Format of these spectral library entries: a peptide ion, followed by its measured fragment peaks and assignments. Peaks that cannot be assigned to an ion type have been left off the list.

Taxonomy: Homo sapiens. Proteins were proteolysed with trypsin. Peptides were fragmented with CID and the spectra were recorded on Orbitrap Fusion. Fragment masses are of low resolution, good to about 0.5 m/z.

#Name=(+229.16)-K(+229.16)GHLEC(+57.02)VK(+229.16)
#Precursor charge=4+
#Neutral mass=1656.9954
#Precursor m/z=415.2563
|Mass|I|ion|
|:---|:---|:---|
|318.27|21|y3++|
|341.96|100|b5+++|
|376.25|82|y1+|
|377.25|24|y1+ 13C|
|391.24|51|b3++|
|395.39|86|b6+++|
|447.85|31|b4++|
|475.35|31|y2+|
|476.37|8|y2+ 13C|
|512.47|61|b5++|
|592.46|27|b6++|
|635.43|30|y3+|
|636.41|11|y3+ 13C|
$$$$
Certainty: 0.98

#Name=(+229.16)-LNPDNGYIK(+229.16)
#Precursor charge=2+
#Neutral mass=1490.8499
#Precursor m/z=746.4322
|Mass|I|ion|
|:---|:---|:---|
|315.27|12|a1+|
|343.23|38|b1+|
|376.22|50|y1+|
|429.32|19|a2+|
|457.24|71|b2+|
|458.11|15|b2+ 13C|
|489.38|24|y2+|
|669.38|94|b4+|
|670.26|13|b4+ 13C|
|709.43|25|y4+|
|737.22|34|prec-H2O++|
|783.44|19|b5+|
|822.50|8|b6-H2O+|
|823.49|100|y5+|
|824.52|28|y5+ 13C|
|840.55|11|b6+|
|1003.54|26|b7+|
|1004.60|10|b7+ 13C|
|1035.57|84|y7+|
|1036.52|24|y7+ 13C|
|1116.60|35|b8+|
|1117.55|12|b8+ 13C|
|1132.64|9|y8-NH3+|
|1149.56|37|y8+|
|1150.61|17|y8+ 13C|
$$$$
Certainty: 0.99

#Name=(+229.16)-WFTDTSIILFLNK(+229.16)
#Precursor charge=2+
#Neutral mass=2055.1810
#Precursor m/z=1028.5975
|Mass|I|ion|
|:---|:---|:---|
|376.36|13|y1+|
|388.23|4|a1+|
|416.28|19|b1+|
|417.21|6|b1+ 13C|
|490.37|25|y2+|
|491.39|5|y2+ 13C|
|563.35|18|b2+|
|603.45|28|y3+|
|604.41|6|y3+ 13C|
|664.41|11|b3+|
|750.53|47|y4+|
|751.52|22|y4+ 13C|
|779.44|100|b4+|
|780.49|37|b4+ 13C|
|863.60|54|y5+|
|864.59|20|y5+ 13C|
|880.46|13|b5+|
|881.44|7|b5+ 13C|
|967.57|23|b6+|
|968.59|12|b6+ 13C|
|976.71|40|y6+|
|977.72|16|y6+ 13C|
|1052.53|5|a7+|
|1062.57|18|b7-H2O+|
|1063.62|14|b7-H2O+ 13C|
|1080.60|30|b7+|
|1081.60|19|b7+ 13C|
|1089.76|13|y7+|
|1090.76|8|y7+ 13C|
|1176.83|13|y8+|
|1193.66|39|b8+|
|1194.76|31|b8+ 13C|
|1277.84|63|y9+|
|1278.86|46|y9+ 13C|
|1306.83|35|b9+|
|1307.75|28|b9+ 13C|
|1392.90|14|y10+|
|1393.95|12|y10+ 13C|
|1453.88|18|b10+|
|1454.88|20|b10+ 13C|
|1493.96|15|y11+|
|1566.98|12|b11+|
|1567.98|10|b11+ 13C|
|1641.08|19|y12+|
|1642.05|22|y12+ 13C|
|1681.06|6|b12+|
$$$$
Certainty: 0.99

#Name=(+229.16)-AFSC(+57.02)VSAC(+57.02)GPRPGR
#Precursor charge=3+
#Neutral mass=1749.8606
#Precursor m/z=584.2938
|Mass|I|ion|
|:---|:---|:---|
|175.08|5|y1+|
|301.23|11|b1+|
|329.18|43|y3+|
|435.81|8|y8++|
|578.53|29|prec-H2O+++|
|622.39|17|y6-NH3+|
|623.33|6|y6-NH3+ 13C|
|712.00|100|b11++|
|782.44|23|y7-NH3+|
|783.36|6|y7-NH3+ 13C|
|789.00|30|b13++|
|794.57|15|b5+|
|863.48|6|b6-H2O+|
|881.37|9|b6+|
|952.54|8|b7+|
|1112.54|6|b8+|
$$$$
Certainty: 0.99

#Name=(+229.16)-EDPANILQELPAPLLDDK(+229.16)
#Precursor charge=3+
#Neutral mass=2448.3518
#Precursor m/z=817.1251
|Mass|I|ion|
|:---|:---|:---|
|376.21|8|y1+|
|473.36|5|y2-H2O+|
|491.52|12|y2+|
|549.40|35|y8++|
|606.28|8|y3+|
|620.39|93|b9++|
|677.00|54|b10++|
|719.50|7|y4+|
|756.57|10|b5+|
|800.78|60|b13-H2O++|
|869.52|19|b6+|
|870.44|6|b6+ 13C|
|929.49|14|y6+|
|930.58|6|y6+ 13C|
|954.57|4|a7+|
|982.53|16|b7+|
|983.69|9|b7+ 13C|
|1046.32|4|y17++|
|1097.64|100|y8+|
|1098.66|31|y8+ 13C|
|1239.68|4|b9+|
|1352.80|17|b10+|
|1353.77|9|b10+ 13C|
|1521.00|4|b12+|
$$$$
Certainty: 0.99

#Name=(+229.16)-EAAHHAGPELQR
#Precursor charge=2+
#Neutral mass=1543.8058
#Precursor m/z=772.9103
|Mass|I|ion|
|:---|:---|:---|
|331.19|14|a1+|
|359.23|54|b1+|
|402.14|11|a2+|
|416.22|27|y3+|
|417.10|9|y3+ 13C|
|430.21|51|b2+|
|501.26|48|b3+|
|502.19|18|b3+ 13C|
|610.43|29|a4+|
|638.36|79|b4+|
|639.43|21|b4+ 13C|
|642.43|20|y5+|
|682.32|13|y6-NH3+|
|699.41|90|y6+|
|700.40|18|y6+ 13C|
|747.43|30|a5+|
|757.50|13|b5-H2O+|
|764.25|100|prec-H2O++|
|775.43|13|b5+|
|846.33|65|b6+|
|847.47|15|b6+ 13C|
|903.45|40|b7+|
|907.51|100|y8+|
|908.47|26|y8+ 13C|
|1044.55|77|y9+|
|1045.54|30|y9+ 13C|
|1115.64|42|y10+|
|1116.50|17|y10+ 13C|
|1129.66|33|b9+|
|1186.66|41|y11+|
|1242.64|17|b10+|
|1370.76|31|b11+|
|1371.68|10|b11+ 13C|
$$$$
Certainty: 0.99